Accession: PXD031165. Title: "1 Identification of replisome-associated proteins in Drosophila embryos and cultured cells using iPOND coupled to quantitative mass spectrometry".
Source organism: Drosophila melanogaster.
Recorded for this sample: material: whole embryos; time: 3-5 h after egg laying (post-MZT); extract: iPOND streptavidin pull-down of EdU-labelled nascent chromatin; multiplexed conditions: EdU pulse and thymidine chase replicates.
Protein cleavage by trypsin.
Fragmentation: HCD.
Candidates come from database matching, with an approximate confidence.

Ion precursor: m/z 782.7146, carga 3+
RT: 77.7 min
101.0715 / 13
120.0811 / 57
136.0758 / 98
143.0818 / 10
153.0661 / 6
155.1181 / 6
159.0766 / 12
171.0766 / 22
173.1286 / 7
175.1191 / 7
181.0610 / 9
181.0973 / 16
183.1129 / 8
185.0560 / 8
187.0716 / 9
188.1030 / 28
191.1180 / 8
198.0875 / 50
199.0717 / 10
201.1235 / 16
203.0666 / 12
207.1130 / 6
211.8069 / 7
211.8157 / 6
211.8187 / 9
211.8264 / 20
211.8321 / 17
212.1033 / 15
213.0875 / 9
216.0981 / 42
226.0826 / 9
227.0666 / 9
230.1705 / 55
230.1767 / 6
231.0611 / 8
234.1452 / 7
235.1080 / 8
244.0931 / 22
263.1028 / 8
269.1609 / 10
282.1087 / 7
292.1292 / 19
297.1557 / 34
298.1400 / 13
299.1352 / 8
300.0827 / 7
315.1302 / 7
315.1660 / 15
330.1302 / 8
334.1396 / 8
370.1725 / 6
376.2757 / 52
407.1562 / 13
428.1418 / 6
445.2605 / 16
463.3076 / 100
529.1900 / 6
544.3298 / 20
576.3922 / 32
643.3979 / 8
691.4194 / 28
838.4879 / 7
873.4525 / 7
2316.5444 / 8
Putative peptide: NTVVDDSQTAYQDAFDISK(+229.16)
Estimated probability: 90%
Lower-ranked matches: none in contention
Formula: C98[13C]4H157N24[15N]O38
Error: -0.3 ppm
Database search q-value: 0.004
Neutral mass: 2345.122 Da
Order taken from the database: N1-T2, V4-A14
Interpreted peaks:
101.0715 / 13 = imm(Q)
120.0811 / 57 = imm(F)
136.0758 / 98 = imm(Y)
143.0818 / 10 = unassigned
153.0661 / 6 = unassigned
155.1181 / 6 = unassigned
159.0766 / 12 = int(DA-28)
171.0766 / 22 = unassigned
173.1286 / 7 = int(TV-28)
175.1191 / 7 = unassigned
181.0610 / 9 = unassigned
181.0973 / 16 = unassigned
183.1129 / 8 = int(TV-18)
185.0560 / 8 = int(DS-18)
187.0716 / 9 = int(DA)
188.1030 / 28 = a2
191.1180 / 8 = unassigned
198.0875 / 50 = b2-18
199.0717 / 10 = b2-17
201.1235 / 16 = int(TV)
203.0666 / 12 = int(DS)
207.1130 / 6 = int(AY-28)
211.8069 / 7 = unassigned
211.8157 / 6 = unassigned
211.8187 / 9 = unassigned
211.8264 / 20 = unassigned
211.8321 / 17 = unassigned
212.1033 / 15 = unassigned
213.0875 / 9 = unassigned
216.0981 / 42 = b2
226.0826 / 9 = unassigned
227.0666 / 9 = unassigned
230.1705 / 55 = tag ion
230.1767 / 6 = unassigned
231.0611 / 8 = int(DD)
234.1452 / 7 = unassigned
235.1080 / 8 = int(AY)
244.0931 / 22 = int(QD)
263.1028 / 8 = int(FD)
269.1609 / 10 = unassigned
282.1087 / 7 = unassigned
292.1292 / 19 = int(YQ)
297.1557 / 34 = b3-18
298.1400 / 13 = b3-17
299.1352 / 8 = unassigned
300.0827 / 7 = unassigned
315.1302 / 7 = int(QDA)
315.1660 / 15 = b3
330.1302 / 8 = int(VDD)
334.1396 / 8 = int(DAF)
370.1725 / 6 = unassigned
376.2757 / 52 = y1
407.1562 / 13 = int(YQD)
428.1418 / 6 = unassigned
445.2605 / 16 = unassigned
463.3076 / 100 = y2
529.1900 / 6 = unassigned
544.3298 / 20 = unassigned
576.3922 / 32 = y3
643.3979 / 8 = unassigned
691.4194 / 28 = y4
838.4879 / 7 = y5
873.4525 / 7 = unassigned
2316.5444 / 8 = unassigned